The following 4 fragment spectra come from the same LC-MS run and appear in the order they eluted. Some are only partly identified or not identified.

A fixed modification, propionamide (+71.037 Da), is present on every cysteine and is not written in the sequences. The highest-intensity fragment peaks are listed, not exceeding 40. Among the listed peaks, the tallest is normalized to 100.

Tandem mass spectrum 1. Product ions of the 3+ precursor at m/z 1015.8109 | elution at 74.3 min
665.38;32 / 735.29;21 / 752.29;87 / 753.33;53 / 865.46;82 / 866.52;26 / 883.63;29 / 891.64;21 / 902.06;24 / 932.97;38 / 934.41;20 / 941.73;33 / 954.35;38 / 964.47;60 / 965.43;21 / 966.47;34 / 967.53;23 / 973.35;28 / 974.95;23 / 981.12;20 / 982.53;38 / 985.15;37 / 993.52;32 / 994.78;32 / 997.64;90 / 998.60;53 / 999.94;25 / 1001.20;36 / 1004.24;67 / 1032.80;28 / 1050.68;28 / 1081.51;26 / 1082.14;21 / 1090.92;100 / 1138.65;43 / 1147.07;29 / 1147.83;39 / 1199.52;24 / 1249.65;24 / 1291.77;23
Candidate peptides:
1. HLN(deam)EEELGQLQTQASDTSVVLSM(ox)DNNR (prob. 0.20)
2. HLNEEELGQLQTQASDTSVVLSM(ox)DN(deam)NR (prob. 0.15)
3. HLNEEELGQLQTQASDTSVVLSM(ox)DNNR isolated at M+1 (prob. 0.15)
4. HLNEEELGQLQTQASDTSVVLSM(ox)DNN(deam)R (prob. 0.15)
5. another sequence or form (prob. 0.35)
Identified fragments, taking the likeliest candidate: 665.38 is y5, 735.29 is b6-H2O or y6-NH3, 752.29 is y6, 865.46 is y7, 866.52 is y7 M+1, 941.73 is y17(2+), 964.47 is y8, 965.43 is y8 M+1, 1081.51 is y20-H2O(2+), 1082.14 is b20-H2O(2+) or y20-NH3(2+), 1090.92 is b20(2+) or y20(2+), 1147.07 is y21(2+), 1147.83 is b21(2+)

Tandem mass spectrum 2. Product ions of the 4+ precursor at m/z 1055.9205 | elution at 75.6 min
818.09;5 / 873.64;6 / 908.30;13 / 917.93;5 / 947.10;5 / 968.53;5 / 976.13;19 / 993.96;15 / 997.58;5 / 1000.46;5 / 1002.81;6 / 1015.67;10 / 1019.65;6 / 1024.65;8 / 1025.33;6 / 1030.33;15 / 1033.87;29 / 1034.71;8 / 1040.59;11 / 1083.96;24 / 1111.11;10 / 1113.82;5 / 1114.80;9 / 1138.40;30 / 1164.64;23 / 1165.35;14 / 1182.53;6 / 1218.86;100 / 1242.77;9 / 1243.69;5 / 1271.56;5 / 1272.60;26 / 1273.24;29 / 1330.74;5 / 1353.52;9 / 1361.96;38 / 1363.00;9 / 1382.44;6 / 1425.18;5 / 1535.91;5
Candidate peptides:
1. RMSQEGESEEENSQEENSEPEEEEEEEAEGM(ox)ESLQK isolated at M+3 (prob. 0.30)
2. RM(ox)SQEGESEEENSQEENSEPEEEEEEEAEGMESLQK isolated at M+3 (prob. 0.10)
3. another sequence or form (prob. 0.60)
Identified fragments, taking the likeliest candidate: 997.58 is b17(2+), 1218.86 is b21(2+)

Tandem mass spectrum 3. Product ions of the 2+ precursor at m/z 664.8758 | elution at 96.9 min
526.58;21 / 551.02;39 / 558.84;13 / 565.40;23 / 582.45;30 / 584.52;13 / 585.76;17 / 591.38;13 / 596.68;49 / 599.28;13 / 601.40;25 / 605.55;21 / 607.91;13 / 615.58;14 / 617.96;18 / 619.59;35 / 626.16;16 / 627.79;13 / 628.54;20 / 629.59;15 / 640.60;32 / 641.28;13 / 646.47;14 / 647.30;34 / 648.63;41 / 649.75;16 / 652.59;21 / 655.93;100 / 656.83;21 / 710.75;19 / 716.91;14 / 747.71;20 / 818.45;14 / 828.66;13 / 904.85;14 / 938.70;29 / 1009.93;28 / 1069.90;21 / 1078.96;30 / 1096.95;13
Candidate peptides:
1. IQQLVQDIASLT (prob. 0.30)
2. another sequence or form (prob. 0.70)
Identified fragments: 582.45 is b5, 619.59 is y6, 655.93 is p-H2O(2+), 710.75 is b6, 747.71 is y7, 828.66 is y8-H2O, 938.70 is b8, 1009.93 is b9, 1078.96 is b10-H2O, 1096.95 is b10

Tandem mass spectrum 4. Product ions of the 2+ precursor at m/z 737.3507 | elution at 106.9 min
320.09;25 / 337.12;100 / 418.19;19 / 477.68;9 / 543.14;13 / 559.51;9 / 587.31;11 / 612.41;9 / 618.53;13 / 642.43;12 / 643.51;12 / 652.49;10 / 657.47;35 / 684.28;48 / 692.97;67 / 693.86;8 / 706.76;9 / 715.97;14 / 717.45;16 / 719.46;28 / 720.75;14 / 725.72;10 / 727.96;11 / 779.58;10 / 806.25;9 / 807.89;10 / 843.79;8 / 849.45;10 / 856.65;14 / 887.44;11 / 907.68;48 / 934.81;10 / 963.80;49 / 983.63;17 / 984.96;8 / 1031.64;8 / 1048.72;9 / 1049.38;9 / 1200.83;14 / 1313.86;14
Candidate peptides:
1. TEFLSFMNTELAA (prob. 0.85)
2. another sequence or form (prob. 0.15)
Theoretical neutral mass: 1472.6857 Da | Matched intensity: 11% | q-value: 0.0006
Identified fragments: 618.53 is y6, 725.72 is b6, 856.65 is b7, 983.63 is y9, 1200.83 is b10, 1313.86 is b11

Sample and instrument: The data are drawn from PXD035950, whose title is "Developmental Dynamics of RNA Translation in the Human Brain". This sample is of Homo sapiens origin. Experimental condition: material: neurons. Proteins were cut into peptides with trypsin. For these measurements the instrument was LTQ Orbitrap Velos and fragmentation was done by CID. The fragment scans are low resolution (about ±0.5 m/z).